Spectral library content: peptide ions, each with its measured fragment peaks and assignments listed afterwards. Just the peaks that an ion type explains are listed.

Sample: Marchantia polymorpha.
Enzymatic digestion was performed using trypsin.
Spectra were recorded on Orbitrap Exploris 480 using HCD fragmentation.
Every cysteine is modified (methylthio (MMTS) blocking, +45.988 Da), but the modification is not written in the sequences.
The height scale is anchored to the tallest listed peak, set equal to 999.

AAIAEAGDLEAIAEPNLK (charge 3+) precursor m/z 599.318
    129.1019=184 y1-H2O
    143.0807=104 b2
    147.1126=132 y1
    256.1656=215 b3
    260.1965=130 y2
    314.1705=108 int IAE
    325.1872=183 int PNL
    327.2021=152 b4
    454.2664=98 y4-NH3
    456.2457=96 b5
    471.2916=999 y4
    582.3226=184 y5-H2O
    671.3710=693 y6
    699.3301=215 b8
    784.4564=250 y7
    855.4933=330 y8
Confidence: 99%

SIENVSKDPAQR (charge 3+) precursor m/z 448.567
    173.1282=999 a2
    175.1187=98 y1
    186.1231=52 int NV-CO
    201.1233=107 b2
    214.1184=27 int NV
    216.1336=62 int SK
    226.0820=94 int EN-H2O
    236.1372=37 y4(2+)
    244.0924=175 int EN
    297.1553=43 int PAQ
    303.1768=33 y2
    331.1604=46 int SKD
    374.2144=35 y3
    401.2151=50 y7(2+)
    430.2279=23 int VSKD
    454.2404=26 y4-NH3
    471.2664=719 y4
    499.2561=23 y9-NH3(2+)
    507.7697=41 y9(2+)
    563.2855=83 y10-H2O(2+)
    572.2885=88 y10(2+)
    586.2932=129 y5
    714.3868=62 y6
    801.4196=234 y7
    900.4905=37 y8
Confidence: 99%